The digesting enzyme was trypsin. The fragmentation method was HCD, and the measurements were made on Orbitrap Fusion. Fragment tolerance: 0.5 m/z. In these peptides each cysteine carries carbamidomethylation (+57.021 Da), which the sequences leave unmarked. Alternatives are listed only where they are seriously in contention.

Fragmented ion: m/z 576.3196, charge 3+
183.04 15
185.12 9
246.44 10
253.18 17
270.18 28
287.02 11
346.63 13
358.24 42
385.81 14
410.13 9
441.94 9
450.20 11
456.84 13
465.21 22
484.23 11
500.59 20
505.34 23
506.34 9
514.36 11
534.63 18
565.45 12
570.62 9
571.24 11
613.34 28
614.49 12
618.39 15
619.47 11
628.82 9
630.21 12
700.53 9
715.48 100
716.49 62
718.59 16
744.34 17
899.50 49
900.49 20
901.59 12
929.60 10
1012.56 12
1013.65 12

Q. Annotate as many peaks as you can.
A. 715.48 y6, 899.50 b8, 358.24 y6^2, 613.34 b5, 270.18 b2, 505.34 y4, 900.49 b8 13C, 253.18 b2-NH3 or y4^2, 618.39 y5, 1012.56 b9, 614.49 b5 13C, 450.20 b8^2, 514.36 b4, 570.62 precursor-H2O^3, 506.34 y4 13C

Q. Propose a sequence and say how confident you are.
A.
1) LRPFVGNDLPICVAR (confidence 0.99)

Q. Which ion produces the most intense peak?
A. Ion y6 is the peak at m/z 715.48: the last 6 residues (PICVAR), charge 1+.

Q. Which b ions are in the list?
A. b2, b4, b5, b8 and b9.

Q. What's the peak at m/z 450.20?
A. The signal at m/z 450.20 is annotated b8^2: the first 8 residues (LRPFVGND), charge 2+.

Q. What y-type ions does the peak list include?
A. y4, y5 and y6.